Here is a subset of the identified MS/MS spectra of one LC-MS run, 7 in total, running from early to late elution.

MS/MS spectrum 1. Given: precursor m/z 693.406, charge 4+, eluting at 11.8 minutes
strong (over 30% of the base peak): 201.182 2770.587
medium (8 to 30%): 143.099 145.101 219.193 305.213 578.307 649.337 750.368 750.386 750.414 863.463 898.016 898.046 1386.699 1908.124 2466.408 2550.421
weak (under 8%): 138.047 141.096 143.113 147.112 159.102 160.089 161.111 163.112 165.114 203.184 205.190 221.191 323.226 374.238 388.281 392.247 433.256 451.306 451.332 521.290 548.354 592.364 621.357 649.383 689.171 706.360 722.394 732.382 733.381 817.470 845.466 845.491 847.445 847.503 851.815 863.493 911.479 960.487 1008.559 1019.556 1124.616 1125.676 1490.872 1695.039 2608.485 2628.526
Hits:
  [iTRAQ8plex]-SEGATILTGGSRPENLK[iTRAQ8plex]K[iTRAQ8plex]	high, 90%
Elemental formula: C99[13C]21H208N33[15N]3O37
Explained intensity: 40%
Order not fixed by the main ion series: G9-K18
Assignments: 847.503 = y10^2+ | 898.046 = y11^2+ +T | 1908.124 = y12 +L | 1125.676 = y16^2+ | 392.247 = b1 +[iTRAQ8plex]-S | 521.290 = b2 +E | 578.307 = b3 +G | 649.337 = b4 +A | 750.386 = b5 +T | 863.463 = b6 +I | 732.382 = b5-18 | 845.466 = b6-18 | 722.394 = a5 | 2770.587 = p | 305.213 = cleaved tag

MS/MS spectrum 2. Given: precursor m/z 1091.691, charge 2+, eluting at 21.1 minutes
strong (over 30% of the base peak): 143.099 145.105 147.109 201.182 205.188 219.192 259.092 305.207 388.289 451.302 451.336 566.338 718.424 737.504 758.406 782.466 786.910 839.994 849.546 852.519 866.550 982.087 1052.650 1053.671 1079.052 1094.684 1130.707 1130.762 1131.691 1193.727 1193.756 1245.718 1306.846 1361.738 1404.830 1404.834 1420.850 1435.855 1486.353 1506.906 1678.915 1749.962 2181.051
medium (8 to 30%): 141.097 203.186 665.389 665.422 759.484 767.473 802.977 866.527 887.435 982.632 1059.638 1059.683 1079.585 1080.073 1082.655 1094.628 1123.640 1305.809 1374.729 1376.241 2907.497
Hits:
  [iTRAQ8plex]-K[iTRAQ8plex]LSDAPLAIVDK[iTRAQ8plex]	very high, 99%
Elemental formula: C78[13C]21H172N23[15N]3O27
Explained intensity: 15%
Order not fixed by the main ion series: L2-S3, P6-L7, A8-I9
Assignments: 566.338 = y2 +DK[iTRAQ8plex] | 665.422 = y3 +V | 849.546 = y5 +AI | 1059.683 = y7 +PL | 1130.707 = y8 +A | 1245.718 = y9 +D | 737.504 = b1 +[iTRAQ8plex]-K[iTRAQ8plex] | 1052.650 = b4 +LSD | 759.484 = b9^2+ | 866.527 = b11^2+ +VD

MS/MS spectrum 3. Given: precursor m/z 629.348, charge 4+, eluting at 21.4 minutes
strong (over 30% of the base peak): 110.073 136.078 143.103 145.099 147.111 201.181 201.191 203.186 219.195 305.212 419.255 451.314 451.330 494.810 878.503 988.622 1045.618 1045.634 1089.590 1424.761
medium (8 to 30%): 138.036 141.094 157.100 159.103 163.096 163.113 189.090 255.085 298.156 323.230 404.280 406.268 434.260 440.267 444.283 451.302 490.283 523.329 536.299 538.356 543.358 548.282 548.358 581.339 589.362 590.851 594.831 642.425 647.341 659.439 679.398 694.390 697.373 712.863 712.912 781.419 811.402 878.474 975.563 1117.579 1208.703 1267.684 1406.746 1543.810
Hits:
  [iTRAQ8plex]-RVVTIDGYTDVLPSNEK[iTRAQ8plex]	high, 90%
Elemental formula: C97[13C]14H184N28[15N]2O35
Explained intensity: 29%
Order not fixed by the main ion series: R1-V3, T4-D6, T9-D10, V11-L12, P13-E16
Assignments: 451.314 = y1 +K[iTRAQ8plex] | 878.474 = y5 | 659.439 = b3 +[iTRAQ8plex]-RVV | 988.622 = b6 +TID | 494.810 = b6^2+ | 1045.634 = b7 +G | 523.329 = b7^2+ | 1208.703 = b8 +Y | 1424.761 = b10 +TD | 594.831 = y8-17^2+ | 543.358 = b2-17 | 642.425 = b3-17 | 1406.746 = b10-18 | 136.078 = Imm-Y | 305.212 = cleaved tag

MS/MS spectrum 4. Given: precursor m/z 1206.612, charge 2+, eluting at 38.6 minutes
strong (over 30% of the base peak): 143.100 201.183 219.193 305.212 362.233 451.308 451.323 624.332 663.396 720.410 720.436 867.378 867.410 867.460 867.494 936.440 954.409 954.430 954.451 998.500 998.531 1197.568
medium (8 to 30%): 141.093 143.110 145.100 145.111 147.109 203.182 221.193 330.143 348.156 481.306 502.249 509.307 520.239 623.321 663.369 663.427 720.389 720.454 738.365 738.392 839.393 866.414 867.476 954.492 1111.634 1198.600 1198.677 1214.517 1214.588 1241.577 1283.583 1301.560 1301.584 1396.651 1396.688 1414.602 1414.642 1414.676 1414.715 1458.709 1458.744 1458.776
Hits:
  [iTRAQ8plex]-GFDNESPYSIMFGPDK[iTRAQ8plex]	very high, 99%
Elemental formula: C95[13C]14H162N24[15N]2O33S
Explained intensity: 45%
Order not fixed by the main ion series: P7-S9, P14-D15
Assignments: 451.323 = y1 +K[iTRAQ8plex] | 663.396 = y3 +PD | 720.410 = y4 +G | 867.494 = y5 +F | 998.531 = y6 +M | 1111.634 = y7 +I | 1458.776 = y10 +PYS | 362.233 = b1 +[iTRAQ8plex]-G | 509.307 = b2 +F | 624.332 = b3 +D | 738.365 = b4 +N | 867.410 = b5 +E | 954.451 = b6 +S | 1301.584 = b9 +PYS | 1414.676 = b10 +I | 936.440 = b6-18 | 1283.583 = b9-18 | 1396.651 = b10-18 | 481.306 = a2 | 330.143 = int. SPY-18 | 348.156 = int. SPY | 305.212 = cleaved tag

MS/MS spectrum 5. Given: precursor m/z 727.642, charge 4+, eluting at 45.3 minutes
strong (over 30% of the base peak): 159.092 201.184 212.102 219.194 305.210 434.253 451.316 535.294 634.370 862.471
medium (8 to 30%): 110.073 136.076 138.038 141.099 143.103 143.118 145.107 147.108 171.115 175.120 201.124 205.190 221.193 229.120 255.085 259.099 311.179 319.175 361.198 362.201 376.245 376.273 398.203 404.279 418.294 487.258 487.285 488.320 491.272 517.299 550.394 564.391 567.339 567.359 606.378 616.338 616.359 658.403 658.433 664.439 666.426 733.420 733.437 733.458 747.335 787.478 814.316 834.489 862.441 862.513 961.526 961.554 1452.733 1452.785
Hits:
  [iTRAQ8plex]-ETVVEVPNVSWDDIGGLENVK[iTRAQ8plex]	very high, 99%
Elemental formula: C115[13C]14H207N31[15N]2O42
Explained intensity: 44%
Order not fixed by the main ion series: P7-D13, I14-E18
Assignments: 451.316 = y1 +K[iTRAQ8plex] | 550.394 = y2 +V | 664.439 = y3 +N | 567.339 = y8^2+ | 434.253 = b1 +[iTRAQ8plex]-E | 535.294 = b2 +T | 634.370 = b3 +V | 733.437 = b4 +V | 862.471 = b5 +E | 961.554 = b6 +V | 616.338 = y9-17^2+ | 517.299 = b2-18 | 616.359 = b3-18 | 606.378 = a3 | 834.489 = a5 | 398.203 = int. PNVS | 159.092 = Imm-W | 305.210 = cleaved tag

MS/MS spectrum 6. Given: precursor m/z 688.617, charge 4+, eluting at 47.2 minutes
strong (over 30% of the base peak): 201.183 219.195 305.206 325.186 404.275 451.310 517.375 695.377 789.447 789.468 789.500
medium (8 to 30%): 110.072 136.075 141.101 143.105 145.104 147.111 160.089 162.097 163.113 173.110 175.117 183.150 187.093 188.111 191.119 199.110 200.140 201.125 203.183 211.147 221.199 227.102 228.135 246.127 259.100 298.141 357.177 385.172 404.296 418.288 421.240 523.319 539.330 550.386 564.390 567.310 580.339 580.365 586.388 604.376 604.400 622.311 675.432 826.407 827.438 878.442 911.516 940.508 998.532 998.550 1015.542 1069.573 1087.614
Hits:
  [iTRAQ8plex]-VLSANPEAPLNIEC[Carbamidomethyl]LMDEK[iTRAQ8plex]	high, 90%
Elemental formula: C105[13C]14H199N29[15N]2O38S2
Explained intensity: 34%
Order not fixed by the main ion series: P6-L15
Assignments: 451.310 = y1 +K[iTRAQ8plex] | 580.365 = y2 +E | 695.377 = y3 +D | 826.407 = y4 +M | 404.275 = b1 +[iTRAQ8plex]-V | 517.375 = b2 +L | 604.400 = b3 +S | 675.432 = b4 +A | 789.468 = b5 +N | 586.388 = b3-18 | 998.550 = b7-17 | 1069.573 = b8-17 | 325.186 = int. PLN | 357.177 = int. NIE | 567.310 = int. PLNIE | 622.311 = int. PEAPLN

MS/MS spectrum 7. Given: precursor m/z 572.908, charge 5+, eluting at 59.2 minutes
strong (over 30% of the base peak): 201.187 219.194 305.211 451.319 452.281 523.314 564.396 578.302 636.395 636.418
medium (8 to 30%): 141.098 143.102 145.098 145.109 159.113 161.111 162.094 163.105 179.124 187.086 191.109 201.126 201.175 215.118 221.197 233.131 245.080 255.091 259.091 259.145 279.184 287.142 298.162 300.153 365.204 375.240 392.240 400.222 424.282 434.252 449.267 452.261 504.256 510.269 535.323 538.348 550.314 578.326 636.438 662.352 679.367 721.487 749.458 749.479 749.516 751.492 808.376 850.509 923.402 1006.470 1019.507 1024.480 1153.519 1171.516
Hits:
  [iTRAQ8plex]-SGETEDTFIADLSVGLATGQIK[iTRAQ8plex]	high, 90%
Elemental formula: C111[13C]14H206N30[15N]2O43
Explained intensity: 33%
Order not fixed by the main ion series: E5-T7, F8-T18, G19-Q20
Assignments: 451.319 = y1 +K[iTRAQ8plex] | 564.396 = y2 +I | 749.479 = y4 +GQ | 375.240 = y4^2+ | 392.240 = b1 +[iTRAQ8plex]-S | 449.267 = b2 +G | 578.302 = b3 +E | 679.367 = b4 +T | 1024.480 = b7 +EDT | 452.281 = y6-18^2+ | 1006.470 = b7-18 | 1153.519 = b8-18 | 550.314 = a3 | 300.153 = int. IAD | 305.211 = cleaved tag

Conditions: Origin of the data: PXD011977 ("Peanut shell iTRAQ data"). Sample origin: Arachis hypogaea. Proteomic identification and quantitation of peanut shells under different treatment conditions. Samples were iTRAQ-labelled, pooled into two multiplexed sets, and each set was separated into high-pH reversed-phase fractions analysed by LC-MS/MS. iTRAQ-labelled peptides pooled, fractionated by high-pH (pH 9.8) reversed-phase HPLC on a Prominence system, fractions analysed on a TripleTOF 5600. Experimental condition: run type: fraction series; material: shell; extract: high-pH reversed-phase peptide fraction; itraq channels: mixed treatment conditions. Cleavage enzyme: trypsin. Recorded on TripleTOF 5600.